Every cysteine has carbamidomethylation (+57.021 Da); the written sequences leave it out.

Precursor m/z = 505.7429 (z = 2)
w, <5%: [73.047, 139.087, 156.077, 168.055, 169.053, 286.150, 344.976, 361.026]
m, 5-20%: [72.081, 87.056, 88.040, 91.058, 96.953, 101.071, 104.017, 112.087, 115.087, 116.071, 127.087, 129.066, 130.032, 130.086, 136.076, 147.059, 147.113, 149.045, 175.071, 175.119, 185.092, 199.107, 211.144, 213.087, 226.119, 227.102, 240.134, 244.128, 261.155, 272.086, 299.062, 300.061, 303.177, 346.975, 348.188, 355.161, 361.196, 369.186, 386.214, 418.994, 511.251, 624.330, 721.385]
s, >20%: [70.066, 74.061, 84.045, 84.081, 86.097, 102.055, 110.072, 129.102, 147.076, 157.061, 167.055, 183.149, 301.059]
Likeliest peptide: SSDPIYSNK
Certainty: 99%
Calculated monoisotopic mass: 1009.4716 Da | Mass error: -0.4 ppm | Share of listed intensity explained: 49% | Observed mass: 1009.471 Da | Order not shown by the fragments: none
Fragment matches:
mz,ion
70.066,imm(P)
84.081,imm(K-NH3)
86.097,imm(L/I)
87.056,imm(N)
88.040,imm(D)
129.102,y1-H2O
130.086,y1-NH3
136.076,imm(Y)
147.076,a2
147.113,y1
157.061,b2-H2O
175.071,b2
244.128,y2-NH3
261.155,y2
272.086,b3-H2O
348.188,y3
361.196,y6^2
511.251,y4
624.330,y5
721.385,y6

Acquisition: Peptides were produced with trypsin as the protease. The fragments were produced by HCD.